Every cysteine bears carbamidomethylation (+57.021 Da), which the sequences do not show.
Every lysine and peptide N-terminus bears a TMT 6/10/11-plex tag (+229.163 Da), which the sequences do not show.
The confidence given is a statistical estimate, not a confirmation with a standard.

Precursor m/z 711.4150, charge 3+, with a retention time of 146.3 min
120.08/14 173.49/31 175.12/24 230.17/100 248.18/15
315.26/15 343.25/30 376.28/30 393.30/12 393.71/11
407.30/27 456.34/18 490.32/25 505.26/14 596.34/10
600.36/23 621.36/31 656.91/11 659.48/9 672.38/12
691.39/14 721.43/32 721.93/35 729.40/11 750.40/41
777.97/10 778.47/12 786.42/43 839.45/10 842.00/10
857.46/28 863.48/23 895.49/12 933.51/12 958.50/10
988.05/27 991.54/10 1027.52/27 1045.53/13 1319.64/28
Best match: LLKPCELELQFQR
Est. probability: 0.99
Not ruled out: -
Modified residues: only the fixed ones; Elemental formula: C91[13C]8H164N22[15N]2O25S; Theoretical neutral mass: 2131.2229 Da; Precursor neutral mass: 2131.223 Da
Peaks accounted for:
120.08/14[imm(F)] 173.49/31[unassigned] 175.12/24[y1] 230.17/100[tag ion] 248.18/15[unassigned]
315.26/15[a1] 343.25/30[b1] 376.28/30[unassigned] 393.30/12[unassigned] 393.71/11[unassigned]
407.30/27[b3^2] 456.34/18[b2] 490.32/25[unassigned] 505.26/14[unassigned] 596.34/10[unassigned]
600.36/23[b6^2] 621.36/31[unassigned] 656.91/11[b7^2] 659.48/9[unassigned] 672.38/12[unassigned]
691.39/14[y5] 721.43/32[b8^2] 721.93/35[b8^2 isotope] 729.40/11[unassigned] 750.40/41[unassigned]
777.97/10[b9^2] 778.47/12[b9^2 isotope] 786.42/43[unassigned] 839.45/10[unassigned] 842.00/10[b10^2]
857.46/28[unassigned] 863.48/23[unassigned] 895.49/12[y12^2] 933.51/12[y7] 958.50/10[unassigned]
988.05/27[unassigned] 991.54/10[unassigned] 1027.52/27[unassigned] 1045.53/13[y8-NH3] 1319.64/28[y10]
Probable co-eluting peptide: LEEAGGATSVQIEMNK [z=3] - y1 376.28, y2 490.32, y3 621.36, b4 672.38, b5 729.40, y4 750.40, b6 786.42, b7 857.46, y5 863.48, b8 958.50, y6 991.54

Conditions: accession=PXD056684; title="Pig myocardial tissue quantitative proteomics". Sample source (organism): Sus scrofa domesticus. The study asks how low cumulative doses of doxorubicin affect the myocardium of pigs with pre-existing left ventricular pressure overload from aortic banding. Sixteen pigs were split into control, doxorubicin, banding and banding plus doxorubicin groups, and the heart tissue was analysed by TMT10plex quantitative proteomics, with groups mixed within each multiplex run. Sample conditions: strain: Large White; material: myocardial tissue. Proteins were digested with trypsin. Peptides were fragmented with HCD and the spectra were recorded on Orbitrap Fusion.